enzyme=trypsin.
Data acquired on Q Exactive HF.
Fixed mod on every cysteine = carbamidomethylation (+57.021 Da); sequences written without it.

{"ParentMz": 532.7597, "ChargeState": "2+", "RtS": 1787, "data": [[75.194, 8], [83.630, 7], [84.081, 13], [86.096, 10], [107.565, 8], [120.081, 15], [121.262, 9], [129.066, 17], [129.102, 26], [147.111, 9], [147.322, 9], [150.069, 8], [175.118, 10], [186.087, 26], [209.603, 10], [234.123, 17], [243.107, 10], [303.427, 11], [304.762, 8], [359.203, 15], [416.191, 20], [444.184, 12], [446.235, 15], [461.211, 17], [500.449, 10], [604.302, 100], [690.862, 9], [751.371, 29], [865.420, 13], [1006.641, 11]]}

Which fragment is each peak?
y1 +R (175.118) | y3 +PS (359.203) | y4 +S (446.235) | y6 +AS (604.302) | y7 +F (751.371) | y8 +N (865.420) | b2 +AG (129.066) | b5 +ANF (461.211) | b5-NH3 (444.184) | AN internal (186.087) | GAN internal (243.107) | F immonium (120.081)

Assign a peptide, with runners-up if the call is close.
AGANFASSPSR
Match probability: 99%

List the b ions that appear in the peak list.
b2 and b5.

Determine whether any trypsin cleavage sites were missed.
No, none.

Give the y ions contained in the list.
y1, y3, y4, y6, y7 and y8.